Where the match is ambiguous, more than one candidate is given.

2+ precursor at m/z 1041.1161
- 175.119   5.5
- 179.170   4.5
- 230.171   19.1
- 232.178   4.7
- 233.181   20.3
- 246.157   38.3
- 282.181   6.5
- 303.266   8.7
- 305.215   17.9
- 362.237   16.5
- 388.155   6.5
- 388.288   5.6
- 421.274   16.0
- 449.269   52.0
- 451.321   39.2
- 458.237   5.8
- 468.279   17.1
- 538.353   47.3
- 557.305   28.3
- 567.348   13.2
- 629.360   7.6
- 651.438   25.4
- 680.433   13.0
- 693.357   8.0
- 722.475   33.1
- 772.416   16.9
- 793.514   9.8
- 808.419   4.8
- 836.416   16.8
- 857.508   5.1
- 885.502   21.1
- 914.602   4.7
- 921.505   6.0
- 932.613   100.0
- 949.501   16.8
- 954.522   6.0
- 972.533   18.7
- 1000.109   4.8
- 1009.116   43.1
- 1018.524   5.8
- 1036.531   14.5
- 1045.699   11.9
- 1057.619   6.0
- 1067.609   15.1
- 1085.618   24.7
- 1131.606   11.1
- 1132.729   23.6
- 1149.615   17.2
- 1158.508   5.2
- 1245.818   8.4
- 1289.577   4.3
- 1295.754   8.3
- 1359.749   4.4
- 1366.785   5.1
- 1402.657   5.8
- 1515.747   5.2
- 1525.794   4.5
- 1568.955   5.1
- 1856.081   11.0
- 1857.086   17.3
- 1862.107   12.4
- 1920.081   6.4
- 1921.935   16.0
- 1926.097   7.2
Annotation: y6 932.613 | b2 449.269 | y2 538.353 | precursor-CH4SO++ 1009.116 | y1 451.321 | y4 722.475 | y3 651.438 | b8-CH4SO 1085.618 | y8 1132.729 | b6-CH4SO 885.502 | b7-CH4SO 972.533 | whole tag 305.215 | b8 1149.615 | b5-CH4SO 772.416 | b5 836.416 | b6 949.501 | b1 362.237 | a2 421.274 | b7 1036.531 | y7 1045.699 | b8-H2O 1131.606 | y9 1245.818 | b10-CH4SO 1295.754 | b4 693.357 | b4-CH4SO 629.360 | int PIA 282.181 | int PM(+15.99)E(+14.02) 388.155 | a6 921.505 | b7-H2O 1018.524 | y12-CH4SO 1568.955 | b11-CH4SO 1366.785 | a5 808.419 | y6-H2O 914.602 | b10 1359.749
Putative IDs: {"(+304.21)-GSPM(+15.99)E(+14.02)ISLPIALSK(+304.21)": 0.90}
Modified residues: a TMTpro tag on the N-terminus, oxidation on M4, methylation on E5 and a TMTpro tag on K14 | Formula: C81[13C]14H163N17[15N]4O27S | Matched intensity: 67% | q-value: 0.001 | Protein match: Leukotriene A-4 hydrolase (LTA4H, P09960) | Position in protein: 84-97 | Species: Homo sapiens | Order not fixed by the main ion series: P3-M4, P9-I10

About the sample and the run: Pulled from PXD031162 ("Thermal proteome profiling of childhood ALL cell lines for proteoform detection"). Origin (species): Homo sapiens. The sample: material: cells; health: childhood B cell precursor acute lymphoblastic leukemia; extract: soluble protein after heat treatment; fraction: 57. The proteins were cleaved with trypsin. Which instrument and fragmentation? Q Exactive HF and HCD.